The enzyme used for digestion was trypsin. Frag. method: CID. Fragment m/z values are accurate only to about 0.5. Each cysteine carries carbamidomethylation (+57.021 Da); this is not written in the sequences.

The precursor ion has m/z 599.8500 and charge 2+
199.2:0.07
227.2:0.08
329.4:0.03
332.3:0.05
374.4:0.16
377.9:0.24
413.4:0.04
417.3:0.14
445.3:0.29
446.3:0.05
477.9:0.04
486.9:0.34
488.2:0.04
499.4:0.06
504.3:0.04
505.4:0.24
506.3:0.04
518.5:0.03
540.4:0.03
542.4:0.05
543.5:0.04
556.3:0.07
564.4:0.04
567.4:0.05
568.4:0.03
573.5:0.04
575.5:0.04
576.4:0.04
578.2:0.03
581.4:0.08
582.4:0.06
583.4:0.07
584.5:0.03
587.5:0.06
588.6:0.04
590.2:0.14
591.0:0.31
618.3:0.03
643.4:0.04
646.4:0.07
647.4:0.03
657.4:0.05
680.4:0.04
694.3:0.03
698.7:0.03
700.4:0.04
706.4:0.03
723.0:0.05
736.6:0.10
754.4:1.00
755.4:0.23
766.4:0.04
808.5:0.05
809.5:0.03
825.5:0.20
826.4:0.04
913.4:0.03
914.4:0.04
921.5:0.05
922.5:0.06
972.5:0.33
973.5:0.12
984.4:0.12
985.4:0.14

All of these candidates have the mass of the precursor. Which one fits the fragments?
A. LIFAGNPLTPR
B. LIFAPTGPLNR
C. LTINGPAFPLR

LIFAPTGPLNR, choice B. Matches (b and y ions) = 12 for A, 17 for B and 4 for C.

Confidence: confident, 99%
Peaks accounted for: 754.4 (y7); 486.9 (y9(2+)); 972.5 (y9); 591.0 (precursor-H2O(2+)); 445.3 (b4); 377.9 (y7(2+)); 755.4 (y7+i); 825.5 (y8); 374.4 (b3); 417.3 (a4); 973.5 (y9+i); 227.2 (b2); 199.2 (a2); 556.3 (y5); 499.4 (y4); 446.3 (b4+i); 542.4 (b5); 808.5 (y8-NH3); 657.4 (y6); 643.4 (b6); 700.4 (b7); 826.4 (y8+i); 809.5 (y8-NH3+i)